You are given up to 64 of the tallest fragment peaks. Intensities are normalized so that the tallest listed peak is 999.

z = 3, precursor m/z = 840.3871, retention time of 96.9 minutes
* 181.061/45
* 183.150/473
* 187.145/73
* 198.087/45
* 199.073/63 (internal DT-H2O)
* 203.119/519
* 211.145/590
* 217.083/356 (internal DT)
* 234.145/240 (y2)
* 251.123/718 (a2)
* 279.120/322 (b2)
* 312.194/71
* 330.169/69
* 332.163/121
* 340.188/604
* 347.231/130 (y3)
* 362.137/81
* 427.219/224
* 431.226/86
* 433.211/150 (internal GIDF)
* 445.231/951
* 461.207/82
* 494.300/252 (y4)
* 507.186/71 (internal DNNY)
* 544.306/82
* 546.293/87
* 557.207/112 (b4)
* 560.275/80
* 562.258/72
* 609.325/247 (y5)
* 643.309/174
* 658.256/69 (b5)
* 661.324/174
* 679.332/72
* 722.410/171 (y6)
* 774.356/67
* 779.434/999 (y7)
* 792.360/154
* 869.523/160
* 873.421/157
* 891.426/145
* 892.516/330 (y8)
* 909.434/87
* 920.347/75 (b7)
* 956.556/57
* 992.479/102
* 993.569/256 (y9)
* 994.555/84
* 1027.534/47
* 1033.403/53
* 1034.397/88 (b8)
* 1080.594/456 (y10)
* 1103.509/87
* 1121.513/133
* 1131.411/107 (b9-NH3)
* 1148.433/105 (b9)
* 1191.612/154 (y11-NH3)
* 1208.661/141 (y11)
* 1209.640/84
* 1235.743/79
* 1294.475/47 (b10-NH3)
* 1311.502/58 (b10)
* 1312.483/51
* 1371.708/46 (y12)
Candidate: FMYDTFDNNYQSTIGIDFLSK, probability 99%
Modifications: none | Mass error: +1.3 ppm | Share of listed intensity explained: 48% | Backbone bonds with an ion: 16 of 20 | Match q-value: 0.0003 | Source protein: Ras-related protein Rab-6 (PF3D7_1144900, Q8IHR8) | Position in protein: 31-51 | Taxon: Plasmodium falciparum

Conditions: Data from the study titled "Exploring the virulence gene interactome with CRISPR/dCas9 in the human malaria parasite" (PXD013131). Sample source (organism): Plasmodium falciparum 3D7. Recorded for this sample: strain: 3D7. Digest: trypsin. Peptides were fragmented with HCD and the spectra were recorded on Q Exactive HF-X.